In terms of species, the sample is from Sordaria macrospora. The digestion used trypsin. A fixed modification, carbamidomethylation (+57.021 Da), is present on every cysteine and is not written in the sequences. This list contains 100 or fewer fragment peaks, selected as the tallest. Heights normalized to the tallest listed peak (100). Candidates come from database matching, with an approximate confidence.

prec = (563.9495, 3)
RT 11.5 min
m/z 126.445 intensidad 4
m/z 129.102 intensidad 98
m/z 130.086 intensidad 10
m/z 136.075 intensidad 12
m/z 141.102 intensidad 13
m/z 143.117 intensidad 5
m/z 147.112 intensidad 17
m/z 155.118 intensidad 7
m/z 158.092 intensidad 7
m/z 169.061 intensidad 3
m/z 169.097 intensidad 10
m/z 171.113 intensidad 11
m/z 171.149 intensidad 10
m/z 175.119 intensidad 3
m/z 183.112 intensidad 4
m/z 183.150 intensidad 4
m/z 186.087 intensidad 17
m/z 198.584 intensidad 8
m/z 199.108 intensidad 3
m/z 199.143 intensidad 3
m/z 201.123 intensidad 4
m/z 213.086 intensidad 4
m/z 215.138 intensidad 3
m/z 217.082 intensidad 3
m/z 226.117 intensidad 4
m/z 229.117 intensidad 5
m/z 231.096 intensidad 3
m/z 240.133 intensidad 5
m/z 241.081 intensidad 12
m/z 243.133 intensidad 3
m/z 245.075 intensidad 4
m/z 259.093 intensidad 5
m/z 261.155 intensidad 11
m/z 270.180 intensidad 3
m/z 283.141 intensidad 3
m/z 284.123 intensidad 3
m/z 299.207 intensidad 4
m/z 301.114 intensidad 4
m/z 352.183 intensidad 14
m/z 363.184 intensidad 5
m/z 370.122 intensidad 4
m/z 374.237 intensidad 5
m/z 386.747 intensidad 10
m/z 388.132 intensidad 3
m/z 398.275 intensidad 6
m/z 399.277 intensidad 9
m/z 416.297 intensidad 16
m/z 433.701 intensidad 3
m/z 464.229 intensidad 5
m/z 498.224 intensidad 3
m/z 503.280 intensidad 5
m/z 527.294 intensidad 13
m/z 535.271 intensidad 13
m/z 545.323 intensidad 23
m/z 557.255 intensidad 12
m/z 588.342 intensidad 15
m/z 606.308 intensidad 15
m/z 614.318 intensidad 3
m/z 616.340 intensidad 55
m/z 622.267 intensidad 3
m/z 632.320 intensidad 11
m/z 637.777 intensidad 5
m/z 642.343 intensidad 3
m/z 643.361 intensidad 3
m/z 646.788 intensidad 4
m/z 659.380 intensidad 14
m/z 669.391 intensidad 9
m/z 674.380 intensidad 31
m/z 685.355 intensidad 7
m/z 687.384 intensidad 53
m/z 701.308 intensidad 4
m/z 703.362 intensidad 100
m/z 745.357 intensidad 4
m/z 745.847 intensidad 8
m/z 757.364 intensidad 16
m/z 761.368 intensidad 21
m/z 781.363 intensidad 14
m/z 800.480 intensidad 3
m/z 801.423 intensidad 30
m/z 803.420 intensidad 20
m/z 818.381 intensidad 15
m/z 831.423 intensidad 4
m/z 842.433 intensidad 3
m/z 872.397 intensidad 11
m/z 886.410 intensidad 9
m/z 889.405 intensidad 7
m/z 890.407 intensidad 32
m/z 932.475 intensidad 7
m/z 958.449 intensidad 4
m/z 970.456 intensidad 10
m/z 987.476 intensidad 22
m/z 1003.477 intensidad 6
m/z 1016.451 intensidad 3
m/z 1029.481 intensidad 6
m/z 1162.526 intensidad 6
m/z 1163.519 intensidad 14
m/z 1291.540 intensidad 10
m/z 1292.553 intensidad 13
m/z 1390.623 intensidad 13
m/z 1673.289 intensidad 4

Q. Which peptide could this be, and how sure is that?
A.
* RLSTSAANADPAATTDK (99%)

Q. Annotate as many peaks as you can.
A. 147.11 is y1 +K | 363.18 is y3 +TD | 464.23 is y4 +T | 535.27 is y5 +A | 606.31 is y6 +A | 703.36 is y7 +P | 352.18 is y7++ | 818.38 is y8 +D | 1003.48 is y10 +NA | 616.34 is b6 | 687.38 is b7 +A | 801.42 is b8 +N | 987.48 is b10 +AD | 129.10 is y1-H2O | 130.09 is y1-NH3 | 685.36 is y7-H2O | 872.40 is y9-NH3 | 527.29 is b5-H2O | 970.46 is b10-NH3 | 588.34 is a6 | 659.38 is a7 | 240.13 is int. PAA | 284.12 is int. ADP | 301.11 is int. NAD | 557.26 is int. PAATTD
Probable second peptide in the scan: KVKETTIEEEELNK [z=3] - 261.16 is y2 | 374.24 is y3 | 503.28 is y4 | 632.32 is y5 | 761.37 is y6 | 890.41 is y7